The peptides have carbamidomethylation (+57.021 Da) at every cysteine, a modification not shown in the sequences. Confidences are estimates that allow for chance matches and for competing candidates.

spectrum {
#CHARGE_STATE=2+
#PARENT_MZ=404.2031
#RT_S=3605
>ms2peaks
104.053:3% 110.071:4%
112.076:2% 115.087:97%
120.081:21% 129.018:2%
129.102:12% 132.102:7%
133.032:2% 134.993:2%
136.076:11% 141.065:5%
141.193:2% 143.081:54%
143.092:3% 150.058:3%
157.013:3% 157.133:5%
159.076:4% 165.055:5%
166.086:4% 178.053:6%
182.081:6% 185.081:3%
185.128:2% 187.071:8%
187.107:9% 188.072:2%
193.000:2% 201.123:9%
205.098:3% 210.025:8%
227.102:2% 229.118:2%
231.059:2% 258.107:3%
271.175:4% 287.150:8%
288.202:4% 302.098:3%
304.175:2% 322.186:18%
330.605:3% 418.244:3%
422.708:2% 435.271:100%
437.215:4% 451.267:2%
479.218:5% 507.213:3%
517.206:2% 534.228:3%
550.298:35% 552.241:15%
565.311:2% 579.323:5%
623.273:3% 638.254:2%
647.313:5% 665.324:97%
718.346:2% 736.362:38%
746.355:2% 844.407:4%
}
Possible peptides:
  AADDFRL (0.98)
Mods: none
Elemental formula: C35H54N10O12
Theoretical neutral mass: 806.3923 Da
Error: -0.8 ppm
Cleavages seen: 6 of 6
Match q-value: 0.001
Stretches of unproven order: none
Peak labels: y1 +L at 132.102, y2 +R at 288.202, y3 +F at 435.271, y4 +D at 550.298, y5 +D at 665.324, y6 +A at 736.362, b2 +AA at 143.081, b3 +D at 258.107, y2-NH3 at 271.175, y3-NH3 at 418.244, y5-H2O at 647.313, y6-H2O at 718.346, a2 at 115.087, int. AD-CO at 159.076, int. AD at 187.071, int. DD at 231.059, int. ADD at 302.098, int. FR at 304.175, int. DDFR at 534.228, F immonium at 120.081

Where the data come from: Source organism: Homo sapiens. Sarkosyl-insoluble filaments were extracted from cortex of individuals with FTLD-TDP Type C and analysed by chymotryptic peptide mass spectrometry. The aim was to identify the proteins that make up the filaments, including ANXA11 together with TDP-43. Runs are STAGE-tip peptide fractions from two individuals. Recorded for this sample: material: prefrontal cortex, sarkosyl-insoluble filament extract; clinical group: FTLD-TDP type C; extract: sarkosyl-insoluble, chymotrypsin digest; fraction: 1. Digestion: chymotrypsin. Instrument and fragmentation method: Q Exactive Plus, HCD.